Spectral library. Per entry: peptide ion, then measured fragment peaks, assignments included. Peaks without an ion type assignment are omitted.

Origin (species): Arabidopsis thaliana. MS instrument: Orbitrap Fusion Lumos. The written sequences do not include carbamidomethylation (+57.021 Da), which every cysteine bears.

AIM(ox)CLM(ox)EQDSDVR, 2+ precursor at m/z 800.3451
157.134; 46 a2
175.119; 46 y1
185.128; 35 b2
274.187; 93 y2
332.164; 34 b3
389.213; 16 y3
421.156; 31 int(IM(ox)C)
476.247; 28 y4
492.193; 23 b4
591.274; 38 y5
676.284; 44 y11-CH4SO 2+
702.305; 17 y6-NH3
708.289; 43 y11 2+
719.330; 40 y6
768.347; 16 precursor-CH4SO 2+
768.847; 18 precursor-CH4SO 2+ isotope
848.373; 68 y7
931.409; 35 y8-CH4SO
995.408; 100 y8
1044.502; 19 y9-CH4SO
1108.493; 50 y9
1204.531; 29 y10-CH4SO
1268.523; 79 y10
1351.570; 19 y11-CH4SO
How sure: firm